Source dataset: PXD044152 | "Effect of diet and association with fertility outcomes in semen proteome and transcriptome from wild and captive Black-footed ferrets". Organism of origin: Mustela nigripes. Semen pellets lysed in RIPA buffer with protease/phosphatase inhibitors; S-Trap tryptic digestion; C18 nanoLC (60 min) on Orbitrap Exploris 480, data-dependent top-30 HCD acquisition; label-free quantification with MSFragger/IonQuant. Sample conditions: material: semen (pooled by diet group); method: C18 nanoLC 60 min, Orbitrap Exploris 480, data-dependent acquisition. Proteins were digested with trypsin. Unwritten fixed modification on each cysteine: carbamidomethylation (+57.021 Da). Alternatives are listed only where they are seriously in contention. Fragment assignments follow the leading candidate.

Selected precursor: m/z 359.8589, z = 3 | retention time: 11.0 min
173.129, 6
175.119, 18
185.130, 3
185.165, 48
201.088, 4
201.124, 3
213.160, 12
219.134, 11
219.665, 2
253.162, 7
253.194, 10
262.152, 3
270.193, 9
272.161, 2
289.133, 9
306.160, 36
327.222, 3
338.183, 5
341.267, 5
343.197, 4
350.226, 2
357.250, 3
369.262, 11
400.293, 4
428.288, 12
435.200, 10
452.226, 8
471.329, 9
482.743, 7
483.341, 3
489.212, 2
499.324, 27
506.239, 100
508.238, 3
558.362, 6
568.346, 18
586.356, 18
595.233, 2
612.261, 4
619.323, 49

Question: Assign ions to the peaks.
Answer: 175.119 y1+, 270.193 b2+, 338.183 y2+, 341.267 a3+, 369.262 b3+, 435.200 y3-NH3+, 452.226 y3+, 482.743 y7++, 595.233 y4-NH3+, 612.261 y4+

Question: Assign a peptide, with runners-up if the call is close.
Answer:
* IRVPCNYR [firm]